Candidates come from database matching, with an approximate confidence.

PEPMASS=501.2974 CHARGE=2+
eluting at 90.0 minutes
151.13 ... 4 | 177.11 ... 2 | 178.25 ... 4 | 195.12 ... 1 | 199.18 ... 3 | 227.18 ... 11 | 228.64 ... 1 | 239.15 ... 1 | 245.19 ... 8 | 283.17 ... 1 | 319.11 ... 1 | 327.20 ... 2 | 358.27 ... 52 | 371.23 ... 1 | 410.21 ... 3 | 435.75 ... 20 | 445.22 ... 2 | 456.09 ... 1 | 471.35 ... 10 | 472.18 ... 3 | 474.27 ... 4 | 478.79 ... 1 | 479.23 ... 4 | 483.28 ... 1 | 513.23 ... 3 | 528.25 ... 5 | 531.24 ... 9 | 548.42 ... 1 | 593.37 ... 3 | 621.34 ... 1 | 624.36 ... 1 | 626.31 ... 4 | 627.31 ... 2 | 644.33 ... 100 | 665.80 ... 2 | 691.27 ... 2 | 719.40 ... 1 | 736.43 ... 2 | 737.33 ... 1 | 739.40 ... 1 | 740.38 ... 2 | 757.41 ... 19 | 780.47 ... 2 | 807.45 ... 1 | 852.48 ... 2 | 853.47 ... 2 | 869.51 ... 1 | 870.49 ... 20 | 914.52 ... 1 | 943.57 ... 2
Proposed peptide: ISENSLIIL
Match confidence: 0.35
Alternatives: DGLSSALLIL [0.30]; SENSLIILL [0.25]
The evidence is split between these peptides.
Peak identities, taking the likeliest candidate: 227.18 [y_2-H2O], 245.19 [y_2], 358.27 [y_3], 471.35 [y_4], 513.23 [b_5-H2O], 531.24 [b_5], 626.31 [b_6-H2O], 644.33 [b_6], 739.40 [b_7-H2O], 740.38 [b_7-NH3], 757.41 [b_7], 852.48 [b_8-H2O], 853.47 [b_8-NH3], 870.49 [b_8]

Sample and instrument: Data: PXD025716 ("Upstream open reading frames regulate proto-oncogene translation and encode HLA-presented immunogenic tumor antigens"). The sample under study is from Homo sapiens. The sample: material: CD34-enriched hematopoietic progenitor cells from mobilized blood; clinical group: benign (no hematological malignancy); extract: HLA class I peptides (W6/32 immunoaffinity); method: nano-LC-MS/MS, Orbitrap Fusion Lumos, CID, positive. The workflow contained no protease digestion step. Fragmentation was done with CID.